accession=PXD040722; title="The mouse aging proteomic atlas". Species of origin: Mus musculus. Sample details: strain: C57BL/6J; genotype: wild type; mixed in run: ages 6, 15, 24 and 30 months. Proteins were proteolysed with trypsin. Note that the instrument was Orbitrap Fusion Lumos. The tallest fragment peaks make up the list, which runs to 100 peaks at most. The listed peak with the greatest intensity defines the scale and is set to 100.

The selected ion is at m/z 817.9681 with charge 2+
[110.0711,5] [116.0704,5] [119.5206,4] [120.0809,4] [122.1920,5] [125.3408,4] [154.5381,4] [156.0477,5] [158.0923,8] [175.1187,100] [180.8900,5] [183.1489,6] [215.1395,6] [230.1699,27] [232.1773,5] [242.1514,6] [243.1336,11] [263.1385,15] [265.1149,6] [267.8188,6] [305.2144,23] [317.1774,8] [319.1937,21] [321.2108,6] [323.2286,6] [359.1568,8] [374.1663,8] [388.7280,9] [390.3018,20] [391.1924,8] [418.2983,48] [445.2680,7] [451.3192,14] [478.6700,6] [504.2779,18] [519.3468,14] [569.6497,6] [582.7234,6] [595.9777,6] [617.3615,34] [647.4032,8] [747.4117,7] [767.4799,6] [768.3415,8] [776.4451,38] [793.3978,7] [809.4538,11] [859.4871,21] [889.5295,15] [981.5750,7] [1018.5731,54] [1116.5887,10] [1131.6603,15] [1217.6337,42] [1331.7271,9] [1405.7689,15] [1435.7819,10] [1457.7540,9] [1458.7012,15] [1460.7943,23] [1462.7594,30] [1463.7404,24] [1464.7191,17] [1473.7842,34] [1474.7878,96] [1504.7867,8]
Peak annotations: 175.1187 -> y1 +R; 391.1924 -> y3 +TD; 504.2779 -> y4 +L; 617.3615 -> y5 +I; 859.4871 -> y7 +LE; 1116.5887 -> y9 +QE; 1217.6337 -> y10 +T; 418.2983 -> b1 +[TMTpro]-L; 519.3468 -> b2 +T; 647.4032 -> b3 +Q; 776.4451 -> b4 +E; 889.5295 -> b5 +L; 1018.5731 -> b6 +E; 1131.6603 -> b7 +I; 158.0923 -> y1-NH3; 374.1663 -> y3-NH3; 390.3018 -> a1; 809.4538 -> prec-NH3++; 215.1395 -> internal-LT; 243.1336 -> internal-EL; 359.1568 -> internal-TQE; 305.2144 -> intact tag
Ranking:
1) [TMTpro]-LTQELEILTDR (confidence 99%)
Modifications: a TMTpro tag on the N-terminus
Chemical formula: C65[13C]7H124N16[15N]2O24
Calculated mass: 1633.9211 Da
Share of listed intensity explained: 49%
Species: Mus musculus
Observed mass: 1633.922 Da
Residues the ladder does not order: T9-D10